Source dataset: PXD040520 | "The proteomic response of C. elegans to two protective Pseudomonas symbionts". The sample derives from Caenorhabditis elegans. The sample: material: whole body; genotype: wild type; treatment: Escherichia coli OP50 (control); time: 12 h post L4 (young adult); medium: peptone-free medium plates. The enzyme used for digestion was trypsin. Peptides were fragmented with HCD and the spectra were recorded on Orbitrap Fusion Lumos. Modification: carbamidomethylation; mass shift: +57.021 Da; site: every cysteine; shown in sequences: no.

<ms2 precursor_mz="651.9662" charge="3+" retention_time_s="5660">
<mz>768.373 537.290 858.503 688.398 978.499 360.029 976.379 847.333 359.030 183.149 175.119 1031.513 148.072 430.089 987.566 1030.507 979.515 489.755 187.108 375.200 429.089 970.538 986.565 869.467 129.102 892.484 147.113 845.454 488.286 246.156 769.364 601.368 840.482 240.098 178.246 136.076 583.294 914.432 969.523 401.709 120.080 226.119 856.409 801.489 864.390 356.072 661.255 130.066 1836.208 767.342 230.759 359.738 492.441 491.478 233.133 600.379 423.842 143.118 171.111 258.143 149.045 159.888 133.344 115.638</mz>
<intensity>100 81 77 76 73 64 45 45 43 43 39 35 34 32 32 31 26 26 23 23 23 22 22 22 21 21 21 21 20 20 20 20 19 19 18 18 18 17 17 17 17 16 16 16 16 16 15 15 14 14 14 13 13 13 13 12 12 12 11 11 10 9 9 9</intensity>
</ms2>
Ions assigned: 147.113 y(1), 583.294 y(4), 768.373 y(6), 978.499 y(8), 489.755 y(8)(2+), 661.255 b(6), 847.333 b(7), 976.379 b(8), 129.102 y(1)-H2O, 136.076 Y immonium
Interpretation: KACDEGWEPIGQYCIK
Confidence: fairly confident, 90%
PTMs: only the fixed ones
Matched intensity: 23%
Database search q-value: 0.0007
Protein's organism: Caenorhabditis elegans
Measured neutral mass: 1952.877 Da